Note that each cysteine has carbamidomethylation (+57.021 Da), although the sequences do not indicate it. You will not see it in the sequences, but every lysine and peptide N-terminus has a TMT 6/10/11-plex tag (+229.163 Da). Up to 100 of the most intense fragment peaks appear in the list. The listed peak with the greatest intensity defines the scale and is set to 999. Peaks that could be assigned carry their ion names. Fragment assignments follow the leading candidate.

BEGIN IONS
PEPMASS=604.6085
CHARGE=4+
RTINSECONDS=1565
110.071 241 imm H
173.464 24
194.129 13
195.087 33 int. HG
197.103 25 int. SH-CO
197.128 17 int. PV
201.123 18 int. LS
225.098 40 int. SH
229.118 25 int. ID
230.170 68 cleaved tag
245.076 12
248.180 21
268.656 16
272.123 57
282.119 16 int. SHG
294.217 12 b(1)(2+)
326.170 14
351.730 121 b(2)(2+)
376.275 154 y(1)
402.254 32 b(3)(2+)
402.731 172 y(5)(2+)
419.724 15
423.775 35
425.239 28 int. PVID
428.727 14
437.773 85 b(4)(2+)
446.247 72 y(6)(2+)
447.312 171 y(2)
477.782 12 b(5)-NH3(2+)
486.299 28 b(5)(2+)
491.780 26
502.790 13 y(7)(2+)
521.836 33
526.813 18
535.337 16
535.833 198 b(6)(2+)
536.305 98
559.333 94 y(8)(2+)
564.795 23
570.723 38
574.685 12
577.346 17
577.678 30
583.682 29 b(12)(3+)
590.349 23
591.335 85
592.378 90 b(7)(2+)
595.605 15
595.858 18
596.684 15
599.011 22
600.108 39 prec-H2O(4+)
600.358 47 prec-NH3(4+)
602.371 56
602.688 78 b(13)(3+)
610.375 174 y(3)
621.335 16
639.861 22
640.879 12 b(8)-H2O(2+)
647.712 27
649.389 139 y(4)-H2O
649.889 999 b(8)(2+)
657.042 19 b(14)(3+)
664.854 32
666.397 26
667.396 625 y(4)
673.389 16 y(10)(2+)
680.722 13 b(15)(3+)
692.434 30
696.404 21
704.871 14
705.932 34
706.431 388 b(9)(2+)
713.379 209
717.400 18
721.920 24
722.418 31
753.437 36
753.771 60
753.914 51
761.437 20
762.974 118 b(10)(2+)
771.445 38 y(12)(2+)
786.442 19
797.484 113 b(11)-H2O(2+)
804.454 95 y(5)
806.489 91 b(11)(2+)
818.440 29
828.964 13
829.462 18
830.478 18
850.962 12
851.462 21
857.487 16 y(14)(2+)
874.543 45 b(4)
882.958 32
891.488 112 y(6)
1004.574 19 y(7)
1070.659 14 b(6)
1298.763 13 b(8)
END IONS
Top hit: KDTAPVIDLLSHGYAK (99%)
Modifications: only the fixed ones
Monoisotopic mass: 2414.4142 Da
Precursor mass error: -3.8 ppm
Share of listed intensity explained: 76%
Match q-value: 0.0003
Source protein: Large ribosomal subunit protein uL15 (CTHT_0067510, G0SGT6)
Position in protein: 111-126
Protein's organism: Chaetomium thermophilum

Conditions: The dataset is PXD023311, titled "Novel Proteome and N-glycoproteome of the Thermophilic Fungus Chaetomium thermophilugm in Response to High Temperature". Origin (species): Thermochaetoides thermophila. Sample details: strain: CGMCC 3.17990; material: mycelium; medium: CCM medium; time: 3 days growth; temperature: 30, 50 and 55 °C mixed in one TMT set; fraction: 17. Protease for the digest: trypsin. The mass spectrometer used was Q Exactive Plus, with HCD as the fragmentation method.